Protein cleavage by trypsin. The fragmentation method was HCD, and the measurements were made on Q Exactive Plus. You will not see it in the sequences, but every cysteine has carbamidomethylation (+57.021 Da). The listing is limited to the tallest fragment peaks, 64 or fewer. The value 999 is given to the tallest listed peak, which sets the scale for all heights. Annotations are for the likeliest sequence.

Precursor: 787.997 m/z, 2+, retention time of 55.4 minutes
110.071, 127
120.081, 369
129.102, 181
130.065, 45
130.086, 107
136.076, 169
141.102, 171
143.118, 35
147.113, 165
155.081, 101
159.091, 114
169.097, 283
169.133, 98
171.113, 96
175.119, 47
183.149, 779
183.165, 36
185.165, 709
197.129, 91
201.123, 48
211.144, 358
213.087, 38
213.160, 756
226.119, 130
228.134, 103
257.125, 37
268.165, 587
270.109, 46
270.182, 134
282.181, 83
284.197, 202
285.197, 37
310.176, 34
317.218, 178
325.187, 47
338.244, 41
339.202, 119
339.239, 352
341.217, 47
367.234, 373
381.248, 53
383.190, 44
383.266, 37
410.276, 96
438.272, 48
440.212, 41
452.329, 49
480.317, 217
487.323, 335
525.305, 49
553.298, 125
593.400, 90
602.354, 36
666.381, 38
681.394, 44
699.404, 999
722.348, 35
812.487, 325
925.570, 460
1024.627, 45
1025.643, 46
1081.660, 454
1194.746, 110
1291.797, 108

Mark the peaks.
y1 +K 147.113
y3 +GL 317.218
y5 +GL 487.323
y6 +N[Deamidated] 602.354
y7 +P 699.404
y8 +L 812.487
y9 +L 925.570
y11 +GV 1081.660
y12 +L 1194.746
y13 +P 1291.797
b2 +VI 213.160
b3 +A 284.197
b4 +P 381.248
y1-H2O 129.102
y1-NH3 130.086
a2 185.165
int. AP-CO 141.102
int. LG-CO 143.118
int. AP 169.097
int. LG 171.113
int. PL-CO 183.149
int. PL 211.144
int. PN[Deamidated] 213.087
int. GLG 228.134
int. PLG 268.165
int. PN[Deamidated]G 270.109
int. LGV 270.182
int. IAP 282.181
int. APLG 339.202
int. GLGL 341.217
int. PLGV 367.234
int. LPN[Deamidated]G 383.190
int. LGVL 383.266
int. PN[Deamidated]GLG 440.212
int. PLGVL 480.317
int. PN[Deamidated]GLGL 553.298
int. PLGVLL 593.400

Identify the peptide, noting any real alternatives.
VIAPLGVLLPN[Deamidated]GLGLK - 99%

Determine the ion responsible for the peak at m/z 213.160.
Ion b2 is the peak at m/z 213.160: the first 2 residues (VI), charge 1+.

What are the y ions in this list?
y1, y3, y5, y6, y7, y8, y9, y11, y12 and y13.

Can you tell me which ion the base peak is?
The m/z 699.404 peak is y7, meaning the last 7 residues (PNGLGLK), charge 1+.